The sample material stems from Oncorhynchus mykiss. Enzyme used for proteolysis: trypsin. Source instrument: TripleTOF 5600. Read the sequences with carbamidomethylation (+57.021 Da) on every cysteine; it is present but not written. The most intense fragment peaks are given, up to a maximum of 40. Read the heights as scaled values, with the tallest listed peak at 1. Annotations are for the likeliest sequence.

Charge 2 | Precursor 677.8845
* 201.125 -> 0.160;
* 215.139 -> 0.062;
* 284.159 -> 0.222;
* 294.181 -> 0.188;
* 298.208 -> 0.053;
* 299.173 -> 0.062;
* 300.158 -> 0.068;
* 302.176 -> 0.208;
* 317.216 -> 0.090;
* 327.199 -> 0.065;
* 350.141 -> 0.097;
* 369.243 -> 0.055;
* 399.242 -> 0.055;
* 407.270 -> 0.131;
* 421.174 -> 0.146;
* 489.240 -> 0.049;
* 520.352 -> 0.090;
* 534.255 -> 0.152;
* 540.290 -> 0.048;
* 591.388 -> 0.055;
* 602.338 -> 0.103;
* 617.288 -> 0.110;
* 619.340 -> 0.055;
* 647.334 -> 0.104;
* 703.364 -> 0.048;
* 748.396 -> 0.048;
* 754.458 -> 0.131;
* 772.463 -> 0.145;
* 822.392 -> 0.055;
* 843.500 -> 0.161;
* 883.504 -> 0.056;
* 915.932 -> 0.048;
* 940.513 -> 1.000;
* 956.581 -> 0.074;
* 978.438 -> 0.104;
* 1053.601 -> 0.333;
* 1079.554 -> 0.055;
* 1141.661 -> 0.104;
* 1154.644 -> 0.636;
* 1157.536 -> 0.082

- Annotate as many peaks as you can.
  940.513: y8, 1154.644: y10, 1053.601: y9, 284.159: b3-H2O, 302.176: b3, 294.181: y2, 201.125: b2, 421.174: int(GEYA), 407.270: y3, 754.458: y6, 520.352: y4, 300.158: int(IGE), 215.139: int(TI), 883.504: y7, 591.388: y5

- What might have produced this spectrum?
  TVTIGEYALIFK (firm, 99%)

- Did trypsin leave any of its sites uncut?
  Missed sites: 0.

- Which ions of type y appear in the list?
  y2, y3, y4, y5, y6, y7, y8, y9 and y10.

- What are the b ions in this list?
  b2 and b3.

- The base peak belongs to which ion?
  The ion y8 accounts for m/z 940.513: the last 8 residues (GEYALIFK), charge 1+.